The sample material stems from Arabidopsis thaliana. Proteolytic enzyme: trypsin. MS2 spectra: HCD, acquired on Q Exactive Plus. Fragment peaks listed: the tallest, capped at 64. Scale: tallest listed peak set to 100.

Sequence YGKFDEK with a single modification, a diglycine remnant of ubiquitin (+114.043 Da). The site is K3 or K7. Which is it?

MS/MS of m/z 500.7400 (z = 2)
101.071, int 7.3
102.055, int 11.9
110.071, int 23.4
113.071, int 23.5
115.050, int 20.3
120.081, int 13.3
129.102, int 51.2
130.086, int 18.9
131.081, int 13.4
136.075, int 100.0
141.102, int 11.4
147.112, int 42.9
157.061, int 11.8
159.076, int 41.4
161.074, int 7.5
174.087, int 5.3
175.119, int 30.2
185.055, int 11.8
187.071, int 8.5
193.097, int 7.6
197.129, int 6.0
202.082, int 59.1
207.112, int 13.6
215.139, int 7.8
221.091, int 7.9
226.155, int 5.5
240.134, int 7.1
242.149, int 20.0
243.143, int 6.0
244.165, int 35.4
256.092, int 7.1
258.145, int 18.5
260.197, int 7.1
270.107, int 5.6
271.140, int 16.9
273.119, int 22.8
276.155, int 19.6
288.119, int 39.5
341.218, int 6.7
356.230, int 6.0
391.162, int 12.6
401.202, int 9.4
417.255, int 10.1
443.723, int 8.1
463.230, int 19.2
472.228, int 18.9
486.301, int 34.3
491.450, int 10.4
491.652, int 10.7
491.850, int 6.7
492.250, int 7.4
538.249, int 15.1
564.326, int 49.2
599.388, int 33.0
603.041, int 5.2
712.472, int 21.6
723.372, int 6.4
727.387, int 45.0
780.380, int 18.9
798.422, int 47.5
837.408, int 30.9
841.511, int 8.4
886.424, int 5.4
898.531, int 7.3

The peptide is YGK[GG]FDEK; the site is K3. There is a fit between y1+ at 147.112, y2+ at 276.155 and b3+ at 463.230 and K3, and none between y1+ at 147.112, y2+ at 276.155 and b3+ at 463.230 and K7.

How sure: 0.99
Peak assignments:
  102.055 imm E
  120.081 imm F
  129.102 y1-H2O+
  130.086 y1-NH3+
  136.075 imm Y
  147.112 y1+
  193.097 a2+
  221.091 b2+
  258.145 y2-H2O+
  276.155 y2+
  463.230 b3+
  538.249 y4+
  780.380 y5+
  837.408 y6+